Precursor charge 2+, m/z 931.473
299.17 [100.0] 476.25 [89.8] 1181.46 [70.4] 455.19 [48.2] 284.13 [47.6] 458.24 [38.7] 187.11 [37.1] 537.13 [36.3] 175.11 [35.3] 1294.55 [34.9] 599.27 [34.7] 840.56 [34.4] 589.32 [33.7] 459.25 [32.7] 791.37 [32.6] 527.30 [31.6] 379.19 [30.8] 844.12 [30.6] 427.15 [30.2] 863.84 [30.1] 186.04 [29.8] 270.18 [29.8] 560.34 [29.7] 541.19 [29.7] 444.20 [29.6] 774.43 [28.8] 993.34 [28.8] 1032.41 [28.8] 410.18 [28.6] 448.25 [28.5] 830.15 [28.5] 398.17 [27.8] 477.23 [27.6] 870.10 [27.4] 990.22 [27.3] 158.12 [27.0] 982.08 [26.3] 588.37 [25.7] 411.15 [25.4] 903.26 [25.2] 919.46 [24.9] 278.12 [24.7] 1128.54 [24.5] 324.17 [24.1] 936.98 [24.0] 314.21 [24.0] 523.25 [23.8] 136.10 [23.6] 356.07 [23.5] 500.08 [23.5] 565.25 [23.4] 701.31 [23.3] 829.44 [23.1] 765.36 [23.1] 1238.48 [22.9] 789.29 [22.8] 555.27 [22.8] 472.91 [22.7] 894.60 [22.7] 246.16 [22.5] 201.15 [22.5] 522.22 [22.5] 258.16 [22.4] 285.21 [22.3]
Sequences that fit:
1) NAIVGIIMGSDSDLPTMK (0.99)
Modified residues: none | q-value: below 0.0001 | Source protein: N5-carboxyaminoimidazole ribonucleotide mutase (purE, Q10WB1) | Order not shown by the fragments: N1-A2, M8-G9, S10-D11, S12-D13, M17-K18
Fragment ions:
* 158.12 = a2
* 186.04 = b2
* 278.12 = y2
* 299.17 = b3
* 379.19 = y3
* 398.17 = b4
* 455.19 = b5
* 458.24 = y4-H2O
* 476.25 = y4
* 477.23 = y4 iso1
* 589.32 = y5
* 791.37 = y7
* 993.34 = y9
* 1032.41 = y10-H2O
* 1181.46 = y11
* 1294.55 = y12

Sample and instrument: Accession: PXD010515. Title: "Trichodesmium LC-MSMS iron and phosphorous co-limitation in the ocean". Sample species: Trichodesmium erythraeum IMS101. Sample conditions: strain: IMS101. The proteins underwent trypsin digestion. Spectra were acquired on Orbitrap Fusion. Fragment masses are of low resolution, good to about 0.5 m/z.